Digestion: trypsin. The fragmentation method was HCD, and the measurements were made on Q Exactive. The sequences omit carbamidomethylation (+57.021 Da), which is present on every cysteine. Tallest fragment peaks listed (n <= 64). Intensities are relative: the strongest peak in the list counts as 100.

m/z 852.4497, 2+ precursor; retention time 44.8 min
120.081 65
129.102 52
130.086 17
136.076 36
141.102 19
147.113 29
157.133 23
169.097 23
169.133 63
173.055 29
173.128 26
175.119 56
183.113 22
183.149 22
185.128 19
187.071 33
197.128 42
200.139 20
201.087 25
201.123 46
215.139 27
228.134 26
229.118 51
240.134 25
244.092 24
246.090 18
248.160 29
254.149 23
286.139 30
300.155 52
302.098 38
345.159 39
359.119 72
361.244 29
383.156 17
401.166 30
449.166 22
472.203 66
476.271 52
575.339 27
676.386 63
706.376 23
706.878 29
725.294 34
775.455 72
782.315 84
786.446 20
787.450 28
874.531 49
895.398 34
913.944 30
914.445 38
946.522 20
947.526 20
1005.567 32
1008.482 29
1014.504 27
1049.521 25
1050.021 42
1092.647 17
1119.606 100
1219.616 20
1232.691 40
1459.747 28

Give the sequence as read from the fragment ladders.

A precursor at m/z 852.4497 with charge 2+ means a neutral mass of 1702.885 Da.

y ions: C-terminus first, starting mass water plus a proton (19.018):
y1 147.113: +128.095 = K
y2 248.160: +101.047 = T
y3 361.244: +113.084 = L/I
y4 476.271: +115.027 = D
y5 575.339: +99.068 = V
y6 676.386: +101.047 = T
y7 775.455: +99.069 = V
y8 874.531: +99.076 = V
y9 1005.567: +131.036 = M
y10 1119.606: +114.039 = N
y11 1232.691: +113.085 = L/I
Subtracting the last y ion from MH+: 471.20 = residues left unassigned

We read the b series from the N-terminus, starting from a proton (1.007):
b2 173.055: +172.048 = a gap that may be D + G (this step gives no order)
b3 286.139: +113.084 = L/I
b4 401.166: +115.027 = D
b5 472.203: +71.037 = A

From these steps alone: <172.048>LDALNMVVTVDLTK. Mass does not tell L from I, so L stands for either.

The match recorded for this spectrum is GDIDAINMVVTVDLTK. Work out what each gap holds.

GD accounts for the 172.048 gap (calc. 172.048).
Its calculated mass is 1702.881 Da, and the precursor gives 1702.885.

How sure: near certain, 99%
Fragment annotation:
ion	m/z
y_10	1119.606
y_7	775.455
b_5	472.203
y_6	676.386
IDA internal	300.155
y_1-H2O	129.102
y_4	476.271
y_8	874.531
y_11	1232.691
NMV internal	345.159
y_9	1005.567
b_3	286.139
b_4	401.166
y_1	147.113
b_2	173.055
y_2	248.160
y_3	361.244
y_5	575.339
b_4-H2O	383.156
y_1-NH3	130.086